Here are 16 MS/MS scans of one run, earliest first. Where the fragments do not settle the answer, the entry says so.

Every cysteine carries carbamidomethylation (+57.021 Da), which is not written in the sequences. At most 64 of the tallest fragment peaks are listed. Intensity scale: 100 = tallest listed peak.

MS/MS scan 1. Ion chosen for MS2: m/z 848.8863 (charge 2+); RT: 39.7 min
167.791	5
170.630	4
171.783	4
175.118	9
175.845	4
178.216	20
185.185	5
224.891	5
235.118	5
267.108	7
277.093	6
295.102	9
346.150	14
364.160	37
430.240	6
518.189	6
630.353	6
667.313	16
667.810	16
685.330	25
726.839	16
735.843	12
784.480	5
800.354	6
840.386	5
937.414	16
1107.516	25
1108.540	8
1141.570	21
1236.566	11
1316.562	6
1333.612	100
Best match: PEHPEGIHDSFFER
P(correct): 99%
Peaks accounted for: {"175.118": "y1", "235.118": "int(HP)", "267.108": "int(EH)", "346.150": "b3-H2O", "364.160": "b3", "667.313": "y11^2+", "667.810": "y11^2+ iso1", "685.330": "y5", "726.839": "y12-H2O^2+", "735.843": "y12^2+", "800.354": "y6", "840.386": "precursor-NH3^2+", "937.414": "y7", "1107.516": "y9", "1236.566": "y10", "1333.612": "y11"}

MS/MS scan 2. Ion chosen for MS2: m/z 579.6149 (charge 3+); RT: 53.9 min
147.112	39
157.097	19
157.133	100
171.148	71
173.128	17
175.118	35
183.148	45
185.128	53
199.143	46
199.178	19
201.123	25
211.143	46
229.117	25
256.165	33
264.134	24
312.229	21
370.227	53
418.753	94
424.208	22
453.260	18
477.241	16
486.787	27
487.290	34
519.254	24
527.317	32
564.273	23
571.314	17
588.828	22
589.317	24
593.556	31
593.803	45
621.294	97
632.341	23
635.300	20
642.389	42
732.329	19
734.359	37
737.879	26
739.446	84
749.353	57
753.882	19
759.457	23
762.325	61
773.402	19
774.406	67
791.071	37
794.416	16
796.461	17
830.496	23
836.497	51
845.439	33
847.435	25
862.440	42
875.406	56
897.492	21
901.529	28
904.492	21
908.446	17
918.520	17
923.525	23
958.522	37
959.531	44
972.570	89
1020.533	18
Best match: TFN[Deamidated]HNFILQGSSTNR
P(correct): 55%
Not ruled out: TFNHN[Deamidated]FILQGSSTNR (prob. 40%)
Peaks accounted for, taking the likeliest candidate: {"175.118": "y1", "477.241": "y4", "564.273": "y5", "621.294": "y6", "732.329": "y7-NH3", "749.353": "y7", "762.325": "b6", "862.440": "y8", "875.406": "b7"}

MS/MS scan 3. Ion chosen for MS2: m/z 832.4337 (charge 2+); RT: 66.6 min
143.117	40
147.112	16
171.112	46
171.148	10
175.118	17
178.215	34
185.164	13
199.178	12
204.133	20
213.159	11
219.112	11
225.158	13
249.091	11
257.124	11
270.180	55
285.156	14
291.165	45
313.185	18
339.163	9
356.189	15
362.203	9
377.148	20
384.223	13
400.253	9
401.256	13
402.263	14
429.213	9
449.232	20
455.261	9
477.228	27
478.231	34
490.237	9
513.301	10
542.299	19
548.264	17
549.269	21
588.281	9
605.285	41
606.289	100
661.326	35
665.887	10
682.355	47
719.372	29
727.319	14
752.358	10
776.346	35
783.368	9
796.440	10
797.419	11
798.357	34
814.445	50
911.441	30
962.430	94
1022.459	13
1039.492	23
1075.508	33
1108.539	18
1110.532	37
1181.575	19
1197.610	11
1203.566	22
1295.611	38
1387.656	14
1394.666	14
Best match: AVVVNAAQLAS[Formyl]YSQSK
P(correct): 45%
Not ruled out: AVVVNAAQLASYS[Formyl]QSK (prob. 40%)
Peaks accounted for, taking the likeliest candidate: {"143.117": "a2", "147.112": "y1", "171.112": "b2", "257.124": "int(NAA)", "270.180": "b3", "285.156": "int(VNA)", "313.185": "int(VVN)", "356.189": "int(VNAA)", "362.203": "y3", "384.223": "int(VVNA)", "449.232": "y4", "727.319": "y6", "798.357": "y7", "911.441": "y8", "1022.459": "y9-NH3", "1039.492": "y9", "1110.532": "y10", "1181.575": "y11", "1197.610": "b12-H2O", "1295.611": "y12", "1394.666": "y13"}

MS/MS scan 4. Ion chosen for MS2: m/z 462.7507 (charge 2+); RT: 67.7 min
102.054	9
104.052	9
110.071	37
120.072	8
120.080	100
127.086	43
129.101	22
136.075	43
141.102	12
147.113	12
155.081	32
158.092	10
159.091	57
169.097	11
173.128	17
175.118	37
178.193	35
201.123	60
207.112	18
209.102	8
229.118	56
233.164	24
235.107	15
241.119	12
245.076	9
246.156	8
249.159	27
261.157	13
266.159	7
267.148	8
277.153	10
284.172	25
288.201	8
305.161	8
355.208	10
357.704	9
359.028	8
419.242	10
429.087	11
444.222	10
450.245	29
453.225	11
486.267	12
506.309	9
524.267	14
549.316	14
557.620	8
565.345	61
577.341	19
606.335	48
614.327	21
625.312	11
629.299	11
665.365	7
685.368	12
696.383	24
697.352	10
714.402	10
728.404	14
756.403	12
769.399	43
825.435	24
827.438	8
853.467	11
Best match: VEMPLAHK
P(correct): 99%
Peaks accounted for: {"102.054": "imm. E", "104.052": "imm. M", "110.071": "imm. H", "129.101": "y1-H2O", "147.113": "y1", "201.123": "a2", "229.118": "b2", "266.159": "y2-H2O", "267.148": "y2-NH3", "284.172": "y2", "355.208": "y3", "419.242": "int(PLAH)", "565.345": "y5", "696.383": "y6", "825.435": "y7"}

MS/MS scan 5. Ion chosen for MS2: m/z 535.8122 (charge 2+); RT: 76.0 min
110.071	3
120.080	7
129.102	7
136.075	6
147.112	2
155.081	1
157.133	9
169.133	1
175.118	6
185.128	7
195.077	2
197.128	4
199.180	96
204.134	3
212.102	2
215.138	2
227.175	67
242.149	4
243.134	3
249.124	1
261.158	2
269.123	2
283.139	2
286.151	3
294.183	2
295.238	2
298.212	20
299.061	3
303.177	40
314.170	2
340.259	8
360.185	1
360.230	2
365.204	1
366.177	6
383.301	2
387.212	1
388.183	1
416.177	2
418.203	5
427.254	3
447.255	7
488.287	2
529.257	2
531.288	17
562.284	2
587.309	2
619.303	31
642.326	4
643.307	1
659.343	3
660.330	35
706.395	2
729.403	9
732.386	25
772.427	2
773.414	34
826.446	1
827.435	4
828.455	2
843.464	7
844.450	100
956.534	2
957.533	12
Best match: LLALQ[Deamidated]LDQR
P(correct): 99%
Peaks accounted for: {"157.133": "int(LA-CO)", "175.118": "y1", "185.128": "int(LA)", "199.180": "a2", "215.138": "int(LQ[Deamidated]-CO)", "227.175": "b2", "243.134": "int(LQ[Deamidated])", "286.151": "y2-NH3", "298.212": "b3", "303.177": "y2", "314.170": "int(ALQ[Deamidated])", "387.212": "y6^2+", "418.203": "y3", "427.254": "int(LALQ[Deamidated])", "531.288": "y4", "643.307": "y5-NH3", "660.330": "y5", "773.414": "y6", "826.446": "y7-H2O", "844.450": "y7", "957.533": "y8"}

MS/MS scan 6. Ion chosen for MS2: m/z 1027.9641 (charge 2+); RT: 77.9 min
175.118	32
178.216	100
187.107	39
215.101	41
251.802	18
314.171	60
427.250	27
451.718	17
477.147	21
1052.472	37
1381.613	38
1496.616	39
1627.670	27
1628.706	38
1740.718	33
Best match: DVVLMDDDVECTMVEKR picked at isotope +1
P(correct): 90%
Peaks accounted for: {"175.118": "y1", "187.107": "a2", "215.101": "b2", "314.171": "b3", "427.250": "b4", "1052.472": "y8", "1381.613": "y11", "1496.616": "y12", "1627.670": "y13", "1740.718": "y14"}

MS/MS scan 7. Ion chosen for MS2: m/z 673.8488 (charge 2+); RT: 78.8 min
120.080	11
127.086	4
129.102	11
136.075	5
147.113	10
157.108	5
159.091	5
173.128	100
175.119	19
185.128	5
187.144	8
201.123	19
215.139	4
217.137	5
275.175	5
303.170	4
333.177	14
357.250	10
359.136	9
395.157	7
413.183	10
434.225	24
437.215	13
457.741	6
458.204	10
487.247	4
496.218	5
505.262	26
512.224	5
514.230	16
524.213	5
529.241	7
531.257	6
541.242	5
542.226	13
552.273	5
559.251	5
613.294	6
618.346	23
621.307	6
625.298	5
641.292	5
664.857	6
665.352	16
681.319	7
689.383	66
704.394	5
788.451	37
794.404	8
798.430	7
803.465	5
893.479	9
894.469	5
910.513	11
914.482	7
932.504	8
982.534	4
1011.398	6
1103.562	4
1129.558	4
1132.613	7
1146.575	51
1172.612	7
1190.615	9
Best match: TVD[Dehydrated]NFVALATGEK
P(correct): 90%
Peaks accounted for: {"120.080": "imm. F", "129.102": "y1-H2O", "147.113": "y1", "173.128": "a2", "185.128": "int(AL)", "201.123": "b2", "333.177": "y3", "359.136": "int(D[Dehydrated]NF)", "395.157": "b4-NH3", "434.225": "y4", "458.204": "int(VD[Dehydrated]NF)", "487.247": "y5-H2O", "505.262": "y5", "531.257": "a5", "541.242": "b5-H2O", "542.226": "b5-NH3", "559.251": "b5", "618.346": "y6", "641.292": "b6-NH3", "689.383": "y7", "788.451": "y8", "1129.558": "y11-NH3", "1146.575": "y11"}

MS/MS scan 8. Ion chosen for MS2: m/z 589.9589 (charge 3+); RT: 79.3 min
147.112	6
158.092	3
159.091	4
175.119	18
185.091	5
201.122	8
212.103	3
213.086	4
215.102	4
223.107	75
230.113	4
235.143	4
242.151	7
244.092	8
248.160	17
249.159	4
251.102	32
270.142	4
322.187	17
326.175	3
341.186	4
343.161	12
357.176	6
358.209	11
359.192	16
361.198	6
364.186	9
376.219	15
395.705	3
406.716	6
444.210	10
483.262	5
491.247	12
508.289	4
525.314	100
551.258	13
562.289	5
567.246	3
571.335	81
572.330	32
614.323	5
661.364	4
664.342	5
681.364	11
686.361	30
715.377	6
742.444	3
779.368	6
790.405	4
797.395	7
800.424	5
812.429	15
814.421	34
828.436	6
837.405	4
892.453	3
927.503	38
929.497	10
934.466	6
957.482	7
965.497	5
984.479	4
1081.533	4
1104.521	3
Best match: PDLVHVEAQDLGGDFR
P(correct): 90%
Peaks accounted for: {"158.092": "y1-NH3", "175.119": "y1", "185.091": "a2", "213.086": "b2", "322.187": "y2", "326.175": "b3", "395.705": "b7^2+", "551.258": "y5", "562.289": "b5", "661.364": "b6", "664.342": "y6", "779.368": "y7", "790.405": "b7", "797.395": "b15^2+", "1104.521": "b10"}

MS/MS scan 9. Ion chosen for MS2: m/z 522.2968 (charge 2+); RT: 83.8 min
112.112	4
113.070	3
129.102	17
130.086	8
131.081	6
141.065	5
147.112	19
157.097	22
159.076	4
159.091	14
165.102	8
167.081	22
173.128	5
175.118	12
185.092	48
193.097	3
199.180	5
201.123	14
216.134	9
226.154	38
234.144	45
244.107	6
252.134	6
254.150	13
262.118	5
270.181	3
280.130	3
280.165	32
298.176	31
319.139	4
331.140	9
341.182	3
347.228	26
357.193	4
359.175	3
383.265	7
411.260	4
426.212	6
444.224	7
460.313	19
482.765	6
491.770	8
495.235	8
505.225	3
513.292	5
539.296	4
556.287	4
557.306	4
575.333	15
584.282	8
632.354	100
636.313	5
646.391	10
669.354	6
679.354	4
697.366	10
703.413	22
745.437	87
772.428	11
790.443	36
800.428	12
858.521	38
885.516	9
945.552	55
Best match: GT[Dehydrated]LSGWILSK
P(correct): 65%
Peaks accounted for: {"113.070": "a2", "129.102": "y1-H2O", "130.086": "y1-NH3", "141.065": "b2", "147.112": "y1", "159.091": "imm. W", "216.134": "y2-H2O", "226.154": "a3", "234.144": "y2", "254.150": "b3", "331.140": "int(SGW)", "341.182": "b4", "347.228": "y3", "357.193": "int(GWI)", "444.224": "int(LSGW)", "460.313": "y4", "513.292": "precursor-H2O^2+", "556.287": "a6", "584.282": "b6", "646.391": "y5", "679.354": "b7-H2O", "697.366": "b7", "703.413": "y6", "772.428": "y7-H2O", "790.443": "y7", "885.516": "y8-H2O"}

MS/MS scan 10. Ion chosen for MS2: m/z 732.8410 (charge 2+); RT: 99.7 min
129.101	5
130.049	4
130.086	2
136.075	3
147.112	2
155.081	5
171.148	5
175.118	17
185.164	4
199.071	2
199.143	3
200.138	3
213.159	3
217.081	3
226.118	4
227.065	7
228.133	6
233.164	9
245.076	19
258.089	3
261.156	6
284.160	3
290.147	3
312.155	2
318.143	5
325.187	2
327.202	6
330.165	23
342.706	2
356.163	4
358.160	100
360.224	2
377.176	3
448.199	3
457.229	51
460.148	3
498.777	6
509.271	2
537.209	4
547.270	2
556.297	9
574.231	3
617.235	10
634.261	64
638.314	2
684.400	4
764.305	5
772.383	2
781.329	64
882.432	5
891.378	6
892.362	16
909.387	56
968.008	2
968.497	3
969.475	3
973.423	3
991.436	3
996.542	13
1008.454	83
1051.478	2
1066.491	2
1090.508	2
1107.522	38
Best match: [Formyl]-SEIVVQFPCSDR
P(correct): 75%
Not ruled out: S[Formyl]EIVVQFPCSDR (prob. 10%)
Peaks accounted for, taking the likeliest candidate: {"171.148": "int(VV-CO)", "175.118": "y1", "185.164": "int(IV-CO)", "199.143": "int(VV)", "200.138": "int(VQ-CO)", "213.159": "int(IV)", "217.081": "a2", "227.065": "b2-H2O", "228.133": "int(VQ)", "245.076": "b2", "258.089": "int(PC)", "290.147": "y2", "327.202": "int(VVQ)", "330.165": "a3", "358.160": "b3", "377.176": "y3", "457.229": "b4", "460.148": "int(PCSD)", "537.209": "y4", "556.297": "b5", "617.235": "y5-NH3", "634.261": "y5", "764.305": "y6-NH3", "781.329": "y6", "891.378": "y7-H2O", "892.362": "y7-NH3", "909.387": "y7", "991.436": "y8-NH3", "1008.454": "y8", "1107.522": "y9"}

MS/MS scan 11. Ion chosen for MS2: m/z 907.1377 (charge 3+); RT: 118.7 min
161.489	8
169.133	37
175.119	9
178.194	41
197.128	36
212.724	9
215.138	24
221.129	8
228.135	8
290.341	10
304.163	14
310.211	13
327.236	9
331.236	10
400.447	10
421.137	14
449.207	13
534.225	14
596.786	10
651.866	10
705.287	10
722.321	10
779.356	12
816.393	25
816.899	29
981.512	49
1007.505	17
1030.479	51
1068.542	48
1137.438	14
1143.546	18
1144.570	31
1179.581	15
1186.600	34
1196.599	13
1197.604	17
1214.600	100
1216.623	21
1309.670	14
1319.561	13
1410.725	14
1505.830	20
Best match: SVDRLDETNLAPVLQSPD[Dehydrated]GNWVALK
P(correct): 35%
Peaks accounted for: {"169.133": "int(PV-CO)", "197.128": "int(PV)", "228.135": "int(NL)", "310.211": "int(PVL)", "331.236": "y3", "981.512": "y9", "1030.479": "b9", "1068.542": "y10", "1143.546": "b10", "1179.581": "y11-NH3", "1186.600": "b22-NH3^2+", "1196.599": "y11", "1197.604": "y11 iso1", "1214.600": "b11", "1309.670": "y12", "1410.725": "b13", "1505.830": "y14"}

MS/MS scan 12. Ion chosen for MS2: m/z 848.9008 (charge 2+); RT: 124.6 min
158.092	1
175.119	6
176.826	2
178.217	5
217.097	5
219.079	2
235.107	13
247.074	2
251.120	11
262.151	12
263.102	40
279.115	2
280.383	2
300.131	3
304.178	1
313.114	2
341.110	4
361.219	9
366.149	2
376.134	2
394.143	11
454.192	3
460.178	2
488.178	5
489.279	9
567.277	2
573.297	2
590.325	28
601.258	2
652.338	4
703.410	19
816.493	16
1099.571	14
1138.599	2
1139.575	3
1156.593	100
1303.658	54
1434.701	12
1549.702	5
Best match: FDMFGD[Dehydrated]GELLTQVSR
P(correct): 80%
Not ruled out: FDMFGDGE[Dehydrated]LLTQVSR (prob. 5%)
Peaks accounted for, taking the likeliest candidate: {"158.092": "y1-NH3", "175.119": "y1", "219.079": "int(DM-CO)", "235.107": "a2", "247.074": "int(DM)", "251.120": "int(MF-CO)", "262.151": "y2", "263.102": "b2", "279.115": "int(MF)", "341.110": "int(GD[Dehydrated]GE)", "361.219": "y3", "366.149": "a3", "376.134": "b3-H2O", "394.143": "b3", "489.279": "y4", "573.297": "y5-NH3", "590.325": "y5", "652.338": "y12^2+", "703.410": "y6", "816.493": "y7", "1099.571": "y10", "1139.575": "y11-NH3", "1156.593": "y11", "1303.658": "y12", "1434.701": "y13"}

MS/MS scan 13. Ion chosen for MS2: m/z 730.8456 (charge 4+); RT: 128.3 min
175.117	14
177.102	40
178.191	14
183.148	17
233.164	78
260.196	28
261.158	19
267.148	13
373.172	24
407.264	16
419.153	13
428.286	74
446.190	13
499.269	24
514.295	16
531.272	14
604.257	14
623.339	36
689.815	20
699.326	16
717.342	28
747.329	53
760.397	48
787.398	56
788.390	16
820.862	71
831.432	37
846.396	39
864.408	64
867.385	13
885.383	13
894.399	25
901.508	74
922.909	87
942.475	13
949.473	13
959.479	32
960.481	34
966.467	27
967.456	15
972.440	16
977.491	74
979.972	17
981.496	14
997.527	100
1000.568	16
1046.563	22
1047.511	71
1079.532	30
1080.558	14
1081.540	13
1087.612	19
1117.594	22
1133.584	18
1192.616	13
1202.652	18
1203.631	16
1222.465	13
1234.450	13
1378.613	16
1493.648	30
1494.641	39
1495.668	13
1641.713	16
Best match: FISDKDASIVGFFDD[Dehydrated]SFSEAHSEFLK
P(correct): 70%
Not ruled out: FISDKDASIVGFFDDS[Dehydrated]FSEAHSEFLK (prob. 15%)
Peaks accounted for, taking the likeliest candidate: {"233.164": "a2", "260.196": "y2", "261.158": "b2", "407.264": "y3", "419.153": "int(D[Dehydrated]SFS)", "446.190": "int(SDKD)", "623.339": "y5", "689.815": "y12^2+", "747.329": "y13^2+", "760.397": "y6", "820.862": "y14^2+", "831.432": "y7", "846.396": "b8-H2O", "864.408": "b8", "885.383": "y15-H2O^2+", "894.399": "y15^2+", "922.909": "y16^2+", "942.475": "y8-H2O", "959.479": "b9-H2O", "960.481": "y8", "972.440": "y17^2+", "977.491": "b9", "1047.511": "y9", "1133.584": "b11", "1378.613": "y12", "1493.648": "y13", "1494.641": "y13 iso1"}

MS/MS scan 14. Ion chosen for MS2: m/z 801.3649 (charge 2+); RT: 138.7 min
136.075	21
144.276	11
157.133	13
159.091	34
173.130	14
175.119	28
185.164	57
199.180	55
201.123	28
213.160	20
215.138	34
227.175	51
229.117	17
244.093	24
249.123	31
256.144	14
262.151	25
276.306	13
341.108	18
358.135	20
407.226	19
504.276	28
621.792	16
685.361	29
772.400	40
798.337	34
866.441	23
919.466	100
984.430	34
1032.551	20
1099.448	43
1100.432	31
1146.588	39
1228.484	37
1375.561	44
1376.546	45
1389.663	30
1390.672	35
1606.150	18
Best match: LLFEDWTYD[Dehydrated]DFR
P(correct): 35%
Not ruled out: LLFEDWTYDD[Dehydrated]FR (prob. 35%); LLFEDWT[Dehydrated]YDDFR (prob. 15%)
Peaks accounted for, taking the likeliest candidate: {"136.075": "imm. Y", "159.091": "imm. W", "175.119": "y1", "199.180": "a2", "227.175": "b2", "798.337": "y6", "984.430": "y7", "1099.448": "y8", "1228.484": "y9", "1375.561": "y10"}

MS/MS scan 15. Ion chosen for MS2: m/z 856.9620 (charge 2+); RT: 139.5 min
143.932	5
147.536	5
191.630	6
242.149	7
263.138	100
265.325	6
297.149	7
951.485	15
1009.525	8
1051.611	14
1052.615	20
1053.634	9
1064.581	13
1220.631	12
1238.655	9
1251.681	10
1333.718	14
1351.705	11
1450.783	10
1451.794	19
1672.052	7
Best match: LSSIDGLHQISSIVPF
P(correct): 90%
Peaks accounted for: {"242.149": "int(QI)", "263.138": "y2", "951.485": "b9", "1064.581": "b10", "1220.631": "b12-H2O", "1238.655": "b12", "1333.718": "b13-H2O", "1351.705": "b13", "1450.783": "b14"}

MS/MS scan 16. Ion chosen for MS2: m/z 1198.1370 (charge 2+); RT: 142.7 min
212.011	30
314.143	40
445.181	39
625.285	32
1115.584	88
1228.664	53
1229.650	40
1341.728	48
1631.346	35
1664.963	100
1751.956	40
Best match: NAQMAQSPILLLGGAAS[Formyl]TLLQNR
P(correct): 25%
Not ruled out: NAQMAQSPILLLGGAAST[Formyl]LLQNR (prob. 10%)
Peaks accounted for, taking the likeliest candidate: {"314.143": "b3", "445.181": "b4", "1115.584": "y11", "1228.664": "y12", "1341.728": "y13", "1664.963": "y16", "1751.956": "y17"}

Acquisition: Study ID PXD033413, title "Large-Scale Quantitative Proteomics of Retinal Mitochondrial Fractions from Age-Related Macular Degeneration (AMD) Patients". The sample is from Homo sapiens. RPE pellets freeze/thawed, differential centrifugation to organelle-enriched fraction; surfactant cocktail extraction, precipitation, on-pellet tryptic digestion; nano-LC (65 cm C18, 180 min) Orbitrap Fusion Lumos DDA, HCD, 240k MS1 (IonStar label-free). Sample details: material: retinal pigment epithelium, organelle-enriched fraction; clinical group: no AMD (Minnesota Grading System stage 1). Proteins were cut into peptides with trypsin. Instrument of acquisition: Orbitrap Fusion Lumos.